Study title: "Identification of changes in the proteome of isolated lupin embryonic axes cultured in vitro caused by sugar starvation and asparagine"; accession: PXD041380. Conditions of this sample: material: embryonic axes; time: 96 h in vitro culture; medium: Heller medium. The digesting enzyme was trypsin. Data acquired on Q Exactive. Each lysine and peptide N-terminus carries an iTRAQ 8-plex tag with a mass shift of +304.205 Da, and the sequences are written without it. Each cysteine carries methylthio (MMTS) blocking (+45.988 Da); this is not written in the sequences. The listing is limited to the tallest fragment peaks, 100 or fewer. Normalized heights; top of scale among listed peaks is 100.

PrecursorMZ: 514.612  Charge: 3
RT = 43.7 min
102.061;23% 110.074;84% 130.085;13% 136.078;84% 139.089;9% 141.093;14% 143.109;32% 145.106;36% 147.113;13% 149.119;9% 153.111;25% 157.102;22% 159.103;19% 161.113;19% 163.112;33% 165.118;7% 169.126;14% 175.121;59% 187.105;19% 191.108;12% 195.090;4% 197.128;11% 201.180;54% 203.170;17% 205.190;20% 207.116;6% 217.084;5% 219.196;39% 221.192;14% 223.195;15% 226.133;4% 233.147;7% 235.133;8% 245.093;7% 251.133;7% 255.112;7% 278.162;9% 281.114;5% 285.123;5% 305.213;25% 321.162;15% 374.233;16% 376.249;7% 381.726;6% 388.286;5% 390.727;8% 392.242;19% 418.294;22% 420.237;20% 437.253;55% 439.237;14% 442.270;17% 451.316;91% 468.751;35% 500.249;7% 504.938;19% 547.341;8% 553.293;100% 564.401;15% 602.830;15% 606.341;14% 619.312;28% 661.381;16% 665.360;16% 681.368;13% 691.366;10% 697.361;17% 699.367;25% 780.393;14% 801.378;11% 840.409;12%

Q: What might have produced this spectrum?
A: SVDRDLDVYR
Confidence: very strong, 99%

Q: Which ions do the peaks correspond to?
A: imm(Y) (136.078), y1 (175.121), whole tag (305.213), y2-NH3 (321.162), b4++ (381.726), b1 (392.242), y3 (437.253), b5++ (439.237), y7++ (468.751), int. DRDL (500.249), b7++ (553.293), b8++ (602.830), b3 (606.341), y5 (665.360), y6 (780.393)

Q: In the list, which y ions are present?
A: y1, y3, y5, y6 and y7.